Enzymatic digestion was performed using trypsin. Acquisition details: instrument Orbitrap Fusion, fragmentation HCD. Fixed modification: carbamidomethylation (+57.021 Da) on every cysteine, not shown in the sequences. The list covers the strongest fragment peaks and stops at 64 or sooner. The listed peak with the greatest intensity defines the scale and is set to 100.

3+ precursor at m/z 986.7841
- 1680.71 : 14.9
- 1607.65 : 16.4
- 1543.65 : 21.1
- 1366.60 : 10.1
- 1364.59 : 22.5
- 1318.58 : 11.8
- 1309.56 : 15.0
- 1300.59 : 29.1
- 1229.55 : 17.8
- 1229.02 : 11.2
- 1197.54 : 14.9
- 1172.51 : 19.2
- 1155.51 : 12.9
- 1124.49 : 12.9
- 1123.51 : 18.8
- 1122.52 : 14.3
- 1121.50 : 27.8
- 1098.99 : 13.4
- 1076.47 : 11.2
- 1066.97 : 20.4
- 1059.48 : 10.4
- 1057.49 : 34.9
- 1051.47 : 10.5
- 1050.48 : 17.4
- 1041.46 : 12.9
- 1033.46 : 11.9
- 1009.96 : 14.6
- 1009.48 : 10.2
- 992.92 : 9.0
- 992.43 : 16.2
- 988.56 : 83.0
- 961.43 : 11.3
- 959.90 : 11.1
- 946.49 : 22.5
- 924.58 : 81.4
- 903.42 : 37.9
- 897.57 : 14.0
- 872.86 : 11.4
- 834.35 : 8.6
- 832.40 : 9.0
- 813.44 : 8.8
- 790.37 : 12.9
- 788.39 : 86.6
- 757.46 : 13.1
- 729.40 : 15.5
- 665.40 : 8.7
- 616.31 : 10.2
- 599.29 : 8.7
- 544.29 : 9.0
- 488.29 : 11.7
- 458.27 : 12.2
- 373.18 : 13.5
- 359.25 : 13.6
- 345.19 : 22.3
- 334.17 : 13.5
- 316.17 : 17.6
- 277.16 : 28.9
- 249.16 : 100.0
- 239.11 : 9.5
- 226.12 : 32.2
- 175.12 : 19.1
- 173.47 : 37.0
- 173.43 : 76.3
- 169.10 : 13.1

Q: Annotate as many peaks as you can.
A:
y1	175.12
internal GPA	226.12
a2	249.16
b2	277.16
b3-H2O	316.17
b3	334.17
y3	359.25
y4	488.29
y7	788.39
y17 2+	872.86
y8	903.42
y20 2+	1041.46
y10-CH4SO	1057.49
y21-CH4SO 2+	1066.97
y21 2+	1098.99
y10	1121.50
y22-CH4SO 2+	1123.51
y22 2+	1155.51
y23 2+	1229.02
b25 2+	1300.59
y13	1364.59
y16	1607.65

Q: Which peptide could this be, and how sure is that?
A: YLGPAFIDVHTHGADGADAM(+15.99)DGNEEALR
Estimated confidence: 99%

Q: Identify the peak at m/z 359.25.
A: The ion y3 accounts for m/z 359.25: the last 3 residues (ALR), charge 1+.

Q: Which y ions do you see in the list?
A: y1, y3, y4, y7, y8, y10, y13, y16, y17, y20, y21, y22 and y23.